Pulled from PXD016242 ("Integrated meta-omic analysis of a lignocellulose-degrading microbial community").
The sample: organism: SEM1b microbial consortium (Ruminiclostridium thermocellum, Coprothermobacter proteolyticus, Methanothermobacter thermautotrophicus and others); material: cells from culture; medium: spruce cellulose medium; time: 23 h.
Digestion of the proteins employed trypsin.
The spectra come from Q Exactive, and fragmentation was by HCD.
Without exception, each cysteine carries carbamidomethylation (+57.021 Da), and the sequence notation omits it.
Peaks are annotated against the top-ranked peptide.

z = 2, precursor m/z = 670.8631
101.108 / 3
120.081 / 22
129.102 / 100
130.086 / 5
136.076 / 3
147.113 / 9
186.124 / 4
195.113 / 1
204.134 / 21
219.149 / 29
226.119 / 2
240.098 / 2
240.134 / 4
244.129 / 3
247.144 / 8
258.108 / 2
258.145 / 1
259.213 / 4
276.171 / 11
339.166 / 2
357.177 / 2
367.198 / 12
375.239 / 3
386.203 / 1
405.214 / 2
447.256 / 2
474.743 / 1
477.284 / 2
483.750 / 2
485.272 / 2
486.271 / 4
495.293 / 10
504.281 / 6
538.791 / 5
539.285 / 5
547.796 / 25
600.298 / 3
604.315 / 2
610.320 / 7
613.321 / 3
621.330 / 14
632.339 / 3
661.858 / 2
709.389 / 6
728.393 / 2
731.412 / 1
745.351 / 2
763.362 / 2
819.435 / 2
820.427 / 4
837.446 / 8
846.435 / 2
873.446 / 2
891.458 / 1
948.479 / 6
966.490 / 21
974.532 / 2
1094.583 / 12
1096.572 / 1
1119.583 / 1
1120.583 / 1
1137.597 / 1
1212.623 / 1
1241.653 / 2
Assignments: 147.11 [y1] | 204.13 [y2] | 367.20 [y3] | 495.29 [y4] | 610.32 [y5] | 709.39 [y6] | 837.45 [y7] | 966.49 [y8] | 483.75 [y8++] | 1094.58 [y9] | 547.80 [y9++] | 1241.65 [y10] | 621.33 [y10++] | 247.14 [b2] | 375.24 [b3] | 504.28 [b4] | 632.34 [b5] | 731.41 [b6] | 846.44 [b7] | 974.53 [b8] | 1137.60 [b9] | 129.10 [y1-H2O] | 130.09 [y1-NH3] | 186.12 [y2-H2O] | 477.28 [y4-H2O] | 819.44 [y7-H2O] | 820.43 [y7-NH3] | 948.48 [y8-H2O] | 474.74 [y8-H2O++] | 538.79 [y9-H2O++] | 539.29 [y9-NH3++] | 486.27 [b4-H2O] | 1119.58 [b9-H2O] | 219.15 [a2] | 661.86 [p-H2O++] | 240.10 [EQ-H2O internal] | 240.13 [KE-H2O internal] | 244.13 [DK internal] | 258.11 [EQ internal] | 258.15 [KE internal] | 276.17 [FK internal] | 339.17 [EQV-H2O internal] | 357.18 [EQV internal] | 386.20 [KEQ internal] | 405.21 [FKE internal] | 485.27 [KEQV internal] | 101.11 [imm. K] | 120.08 [imm. F] | 136.08 [imm. Y] | 1120.58 [b9-H2O isotope]
Peptide call: VFKEQVDKYGK
Confidence: almost certain, 99%
Modified residues: none
Elemental formula: C62H97N15O18
Matched intensity: 94%
Bonds covered: 10 of 10
Protein match: Extracellular solute-binding protein family 1 (Cthe_1020, A3DE73)
Taxon: Acetivibrio thermocellus
Measured neutral mass: 1339.712 Da
Stretches of unproven order: none